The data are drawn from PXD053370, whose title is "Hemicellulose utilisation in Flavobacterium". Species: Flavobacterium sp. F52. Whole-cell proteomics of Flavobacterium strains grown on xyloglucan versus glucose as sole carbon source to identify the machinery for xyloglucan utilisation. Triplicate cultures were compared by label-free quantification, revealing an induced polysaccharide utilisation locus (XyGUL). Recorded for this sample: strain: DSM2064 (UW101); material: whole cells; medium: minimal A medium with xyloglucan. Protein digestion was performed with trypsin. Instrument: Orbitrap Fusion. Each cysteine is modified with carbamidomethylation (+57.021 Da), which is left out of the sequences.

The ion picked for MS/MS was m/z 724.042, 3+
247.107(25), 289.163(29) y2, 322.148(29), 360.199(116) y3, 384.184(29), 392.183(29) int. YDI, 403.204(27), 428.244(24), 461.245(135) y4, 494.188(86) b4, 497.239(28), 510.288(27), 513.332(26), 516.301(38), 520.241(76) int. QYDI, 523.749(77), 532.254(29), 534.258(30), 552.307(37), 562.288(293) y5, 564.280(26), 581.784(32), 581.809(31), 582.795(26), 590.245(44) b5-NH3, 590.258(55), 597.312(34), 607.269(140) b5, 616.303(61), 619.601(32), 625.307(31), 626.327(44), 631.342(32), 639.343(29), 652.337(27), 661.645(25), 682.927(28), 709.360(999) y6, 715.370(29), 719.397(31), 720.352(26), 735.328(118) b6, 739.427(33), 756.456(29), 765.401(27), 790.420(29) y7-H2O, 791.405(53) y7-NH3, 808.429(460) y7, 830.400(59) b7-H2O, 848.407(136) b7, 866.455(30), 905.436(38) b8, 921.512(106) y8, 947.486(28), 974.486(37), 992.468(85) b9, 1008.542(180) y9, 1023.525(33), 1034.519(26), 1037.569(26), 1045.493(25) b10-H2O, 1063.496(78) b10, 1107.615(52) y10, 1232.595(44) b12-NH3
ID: SQYDIQLGSAVSLVFTTANR
Confidence: very strong
Molecular formula: C95H152N26O32; Monoisotopic mass: 2169.1066 Da; Intensity explained: 72%; Stretches of unproven order: S1-D4, N19-R20